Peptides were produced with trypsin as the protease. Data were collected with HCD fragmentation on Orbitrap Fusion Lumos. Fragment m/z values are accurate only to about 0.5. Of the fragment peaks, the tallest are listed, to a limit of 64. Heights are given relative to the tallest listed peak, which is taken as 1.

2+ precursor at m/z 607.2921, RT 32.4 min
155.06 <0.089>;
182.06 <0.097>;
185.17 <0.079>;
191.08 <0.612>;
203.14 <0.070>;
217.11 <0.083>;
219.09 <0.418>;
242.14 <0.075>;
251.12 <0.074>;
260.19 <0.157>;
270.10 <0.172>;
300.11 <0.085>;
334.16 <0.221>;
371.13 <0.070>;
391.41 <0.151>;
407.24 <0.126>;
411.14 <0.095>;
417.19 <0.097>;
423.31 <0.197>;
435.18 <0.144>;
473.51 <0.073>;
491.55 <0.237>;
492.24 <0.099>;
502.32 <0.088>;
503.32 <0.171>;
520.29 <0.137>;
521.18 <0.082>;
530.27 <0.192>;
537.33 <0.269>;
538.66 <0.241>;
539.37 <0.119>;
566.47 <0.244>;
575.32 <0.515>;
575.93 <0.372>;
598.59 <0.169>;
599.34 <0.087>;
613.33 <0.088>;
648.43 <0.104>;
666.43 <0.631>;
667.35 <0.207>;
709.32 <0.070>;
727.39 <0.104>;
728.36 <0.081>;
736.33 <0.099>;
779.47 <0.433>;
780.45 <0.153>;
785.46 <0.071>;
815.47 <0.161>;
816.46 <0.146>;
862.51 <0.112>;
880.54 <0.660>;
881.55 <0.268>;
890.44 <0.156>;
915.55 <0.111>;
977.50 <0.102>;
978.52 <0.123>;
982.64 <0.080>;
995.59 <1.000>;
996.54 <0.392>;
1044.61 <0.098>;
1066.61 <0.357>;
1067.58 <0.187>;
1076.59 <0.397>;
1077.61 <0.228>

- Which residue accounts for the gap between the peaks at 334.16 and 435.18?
  The two peaks differ by 101.02; this matches threonine (T), residue mass 101.05.

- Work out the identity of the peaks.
  y2 = 260.19; y3 = 423.31; y4 = 537.33; y5 = 666.43; y6 = 779.47; y7 = 880.54; y8 = 995.59; y9 = 1066.61; b2 = 219.09; b3 = 334.16; b4 = 435.18; y2-18 = 242.14; y5-18 = 648.43; y7-18 = 862.51; y8-18 = 977.50; y8-17 = 978.52; b4-18 = 417.19; b5-18 = 530.27; a2 = 191.08; a4 = 407.24; y4-17 or a5 = 520.29; precursor-18^2 = 598.59; y5 13C = 667.35; y6 13C = 780.45; y7 13C = 881.55; y8 13C = 996.54

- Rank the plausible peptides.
  - M[Oxidation]ADTIENYLK (high)

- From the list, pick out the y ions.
  y2, y3, y4, y5, y6, y7, y8 and y9.